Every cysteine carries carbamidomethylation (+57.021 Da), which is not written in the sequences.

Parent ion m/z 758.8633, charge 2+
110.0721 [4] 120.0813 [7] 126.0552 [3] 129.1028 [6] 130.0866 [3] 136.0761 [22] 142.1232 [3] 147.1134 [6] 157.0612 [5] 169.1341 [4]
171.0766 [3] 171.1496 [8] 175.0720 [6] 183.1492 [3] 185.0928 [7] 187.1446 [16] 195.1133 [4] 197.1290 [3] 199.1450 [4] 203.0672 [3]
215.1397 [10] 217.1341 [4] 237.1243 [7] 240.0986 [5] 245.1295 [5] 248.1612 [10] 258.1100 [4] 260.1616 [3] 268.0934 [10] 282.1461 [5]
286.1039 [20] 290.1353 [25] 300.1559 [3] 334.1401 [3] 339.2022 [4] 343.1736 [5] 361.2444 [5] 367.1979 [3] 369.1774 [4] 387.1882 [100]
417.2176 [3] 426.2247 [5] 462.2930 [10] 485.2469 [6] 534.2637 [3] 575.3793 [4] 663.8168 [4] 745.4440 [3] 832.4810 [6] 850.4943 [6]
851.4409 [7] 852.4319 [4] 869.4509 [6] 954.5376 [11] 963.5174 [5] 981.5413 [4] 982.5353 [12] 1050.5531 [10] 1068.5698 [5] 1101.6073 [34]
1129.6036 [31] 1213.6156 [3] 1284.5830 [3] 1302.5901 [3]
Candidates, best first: unidentified
Measured neutral mass: 1515.712 Da

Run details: Peptides were generated by digestion with trypsin. Instrument used: Q Exactive HF. Fragmentation used: HCD.